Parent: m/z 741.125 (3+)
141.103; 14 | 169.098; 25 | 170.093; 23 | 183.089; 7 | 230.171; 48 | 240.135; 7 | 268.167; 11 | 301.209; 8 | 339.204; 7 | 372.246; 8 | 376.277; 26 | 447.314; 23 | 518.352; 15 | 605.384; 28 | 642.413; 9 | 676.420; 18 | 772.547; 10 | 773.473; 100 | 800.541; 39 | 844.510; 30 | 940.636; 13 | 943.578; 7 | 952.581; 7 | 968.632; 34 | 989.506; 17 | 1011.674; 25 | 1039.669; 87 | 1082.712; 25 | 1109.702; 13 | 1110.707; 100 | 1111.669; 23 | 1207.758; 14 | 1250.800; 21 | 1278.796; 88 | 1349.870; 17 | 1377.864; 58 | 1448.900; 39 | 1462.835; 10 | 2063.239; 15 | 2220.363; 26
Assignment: [TMT6plex]-AAAK[TMT6plex]PAAAPAVAPASAAK[TMT6plex]
Posterior probability: 99%
Also possible: nothing close
Modified residues: a TMT 6/10/11-plex tag on the N-terminus, a TMT 6/10/11-plex tag on K4 and a TMT 6/10/11-plex tag on K18; Molecular formula: C92[13C]12H176N23[15N]3O26; Theoretical neutral mass: 2220.3563 Da; Share of listed intensity explained: 89%; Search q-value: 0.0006; From protein: Histone (H16_A3178, Q0K6W8); Location: 156-173; Species: Cupriavidus necator; Measured neutral mass: 2220.353 Da
Peak annotations: 141.103 = PA-CO internal; 169.098 = PA internal; 230.171 = whole tag; 240.135 = PAA internal; 268.167 = PAV internal; 301.209 = b1; 339.204 = APAV internal; 372.246 = b2; 376.277 = y1; 447.314 = y2; 518.352 = y3; 605.384 = y4; 676.420 = y5; 772.547 = a4; 773.473 = y6; 800.541 = b4; 844.510 = y7; 940.636 = a6; 943.578 = y8; 952.581 = y17-NH3^2; 968.632 = b6; 1011.674 = a7; 1039.669 = b7; 1082.712 = a8; 1110.707 = b8; 1111.669 = y10; 1207.758 = b9; 1250.800 = a10; 1278.796 = b10; 1349.870 = a11; 1377.864 = b11; 1448.900 = b12

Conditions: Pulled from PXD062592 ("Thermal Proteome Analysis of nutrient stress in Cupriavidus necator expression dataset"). The sample derives from Cupriavidus necator H16. Recorded for this sample: strain: H16; material: cells. The peptides result from digestion with trypsin. The experiment used Q Exactive as its mass spectrometer. Where isotope peaks gave a fragment's charge, it was converted to its singly charged m/z.